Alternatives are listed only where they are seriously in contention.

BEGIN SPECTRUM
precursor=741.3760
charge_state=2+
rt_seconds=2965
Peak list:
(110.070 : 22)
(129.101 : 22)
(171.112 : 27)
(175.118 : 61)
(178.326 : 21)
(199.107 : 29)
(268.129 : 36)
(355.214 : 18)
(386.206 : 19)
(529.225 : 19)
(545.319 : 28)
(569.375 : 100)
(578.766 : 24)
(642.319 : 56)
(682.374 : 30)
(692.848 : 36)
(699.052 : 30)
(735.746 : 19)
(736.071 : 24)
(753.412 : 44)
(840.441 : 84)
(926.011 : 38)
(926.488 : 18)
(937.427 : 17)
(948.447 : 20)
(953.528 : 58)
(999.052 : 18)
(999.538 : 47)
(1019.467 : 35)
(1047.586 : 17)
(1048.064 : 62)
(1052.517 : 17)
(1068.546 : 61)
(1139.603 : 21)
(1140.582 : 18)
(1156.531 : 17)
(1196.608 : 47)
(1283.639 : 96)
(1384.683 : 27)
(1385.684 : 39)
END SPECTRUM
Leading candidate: PTSGADLSAHLWAR (confidence 99%)
Modifications: none
Backbone bonds with an ion: 11 of 13
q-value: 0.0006
Protein match: Isoform 2 of 5'-nucleotidase domain-containing protein 2 (NT5DC2, Q9H857-2)
Residues: 55-68
Observed mass: 1480.737 Da
Stretches of unproven order: L11-A13
What each peak is: 1283.639 (y12), 840.441 (y7), 175.118 (y1), 1068.546 (y9), 953.528 (y8), 642.319 (y12 2+), 1196.608 (y11), 753.412 (y6), 1385.684 (y13 13C), 268.129 (b3-H2O), 692.848 (y13 2+), 682.374 (y5), 199.107 (b2), 545.319 (y4), 1384.683 (y13), 171.112 (a2), 110.070 (immonium H), 1139.603 (y10), 529.225 (b6), 937.427 (b10)

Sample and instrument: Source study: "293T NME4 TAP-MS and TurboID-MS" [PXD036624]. Biological source: Homo sapiens. Sample details: strain: HEK293T; material: cells; treatment: bait: NME4. Proteins were proteolysed with trypsin. The instrument was Q Exactive HF, and the fragmentation method was HCD.